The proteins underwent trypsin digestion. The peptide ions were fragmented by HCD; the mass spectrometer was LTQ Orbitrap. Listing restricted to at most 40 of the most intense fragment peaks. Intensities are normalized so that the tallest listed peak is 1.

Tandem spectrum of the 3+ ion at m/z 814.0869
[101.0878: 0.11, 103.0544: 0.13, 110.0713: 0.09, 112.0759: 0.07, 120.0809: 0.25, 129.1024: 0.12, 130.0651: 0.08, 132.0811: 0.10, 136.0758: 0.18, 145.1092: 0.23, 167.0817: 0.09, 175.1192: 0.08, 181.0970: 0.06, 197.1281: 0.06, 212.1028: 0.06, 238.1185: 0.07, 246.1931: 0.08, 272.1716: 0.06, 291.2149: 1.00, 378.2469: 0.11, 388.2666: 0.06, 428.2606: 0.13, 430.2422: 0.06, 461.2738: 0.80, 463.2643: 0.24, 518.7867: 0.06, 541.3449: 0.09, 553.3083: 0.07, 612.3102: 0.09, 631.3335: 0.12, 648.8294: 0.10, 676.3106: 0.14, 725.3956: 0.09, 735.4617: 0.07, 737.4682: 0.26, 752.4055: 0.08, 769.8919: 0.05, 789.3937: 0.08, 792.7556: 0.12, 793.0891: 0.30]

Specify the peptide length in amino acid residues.
17 residues.

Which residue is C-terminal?
Lysine (K)

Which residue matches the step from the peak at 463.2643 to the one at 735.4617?
Observed 272.1974, residue mass 272.1970, matched to lysine (K) with an iTRAQ 4-plex tag.

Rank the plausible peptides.
[+144.1021]-M[+15.9949]GPTELLIEMEDWK[+144.1021]GDK[+144.1021] (0.99)

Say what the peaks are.
291.2149 (y1), 463.2643 (y3), 735.4617 (y4), 461.2738 (y5²⁺), 518.7867 (y6²⁺), 648.8294 (y8²⁺), 769.8919 (y10²⁺), 676.3106 (b5), 789.3937 (b6), 612.3102 (b5-CH4SO), 725.3956 (b6-CH4SO), 792.7556 (p-CH4SO³⁺), 631.3335 (internal-DWK[+144.1021]G), 145.1092 (whole tag), 793.0891 (p-CH4SO³⁺ iso1)

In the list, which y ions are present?
y1, y3, y4, y5, y6, y8 and y10.

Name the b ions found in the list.
b5 and b6.

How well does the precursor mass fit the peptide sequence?
The mass error is -0.1 ppm, as the calculated m/z is 814.0870.

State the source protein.
Fibrinogen beta chain (FGB, P02675), residues 335 to 351.